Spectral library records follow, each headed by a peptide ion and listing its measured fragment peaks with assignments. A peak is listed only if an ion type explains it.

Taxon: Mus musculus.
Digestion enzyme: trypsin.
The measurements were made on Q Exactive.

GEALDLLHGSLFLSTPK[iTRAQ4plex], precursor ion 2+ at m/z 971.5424
388.267:100 (y2)
145.109:41 (tag ion)
291.214:36 (y1)
258.108:25 (b3)
110.071:23 (imm(H))
120.081:23 (imm(F))
187.071:17 (b2)
558.330:13 (y4-H2O)
486.216:10 (b5)
576.346:9 (y4)
468.209:8 (b5-H2O)
836.500:7 (y6)
599.302:7 (b6)
Estimated confidence: 99%

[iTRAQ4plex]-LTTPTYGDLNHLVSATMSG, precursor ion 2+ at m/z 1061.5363
110.071:100 (imm(H))
145.108:50 (tag ion)
993.500:37 (b8)
460.288:35 (b3)
1220.627:31 (b10)
442.277:30 (b3-H2O)
258.193:28 (b1)
136.076:27 (imm(Y))
365.193:20 (internal-LNH)
679.349:19 (b11(2+))
230.198:19 (a1)
658.391:18 (b5)
534.219:18 (internal-PTYGD)
1106.584:12 (b9)
821.458:11 (b6)
640.379:11 (b5-H2O)
359.241:11 (b2)
336.118:11 (internal-YGD)
341.230:10 (b2-H2O)
432.292:8 (a3)
735.889:7 (b12(2+))
820.432:6 (b14-NH3(2+))
Estimated confidence: 99%

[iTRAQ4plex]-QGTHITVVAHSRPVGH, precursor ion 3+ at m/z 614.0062
382.712:100 (b6-H2O(2+))
568.296:78 (b4)
110.071:58 (imm(H))
652.353:49 (y6)
284.652:47 (b4(2+))
391.717:46 (b6(2+))
860.447:43 (y8)
789.412:32 (y7)
959.518:28 (y9)
156.077:28 (y1)
540.302:27 (a4)
413.227:21 (b3-H2O)
1159.633:21 (y11)
431.237:20 (b3)
145.109:19 (tag ion)
341.194:18 (b5(2+))
409.219:15 (y4)
764.419:15 (b6-H2O)
213.098:14 (y2)
1058.585:14 (y10)
432.246:14 (b7-H2O(2+))
550.286:12 (b4-H2O)
681.381:11 (b5)
395.209:11 (y7(2+))
441.252:9 (b7(2+))
209.103:9 (internal-AH)
273.167:8 (b1)
296.135:7 (internal-GTH)
635.327:6 (y6-NH3)
452.236:6 (internal-AHSR)
565.321:6 (y5)
Estimated confidence: 99%

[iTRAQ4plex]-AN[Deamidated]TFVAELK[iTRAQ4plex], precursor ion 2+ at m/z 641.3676
291.215:100 (y1)
404.299:60 (y2)
331.173:57 (b2)
145.108:42 (tag ion)
604.379:39 (y4)
951.564:39 (y7)
703.448:21 (y5)
533.342:20 (y3)
850.517:19 (y6)
216.145:18 (b1)
1066.589:16 (y8)
579.288:16 (b4)
878.440:14 (b7)
749.401:14 (b6)
678.359:14 (b5)
188.151:12 (a1)
432.221:11 (b3)
515.331:10 (y3-H2O)
650.363:9 (a5)
120.081:7 (imm(F))
414.210:7 (b3-H2O)
249.123:6 (internal-TF)
Estimated confidence: 99%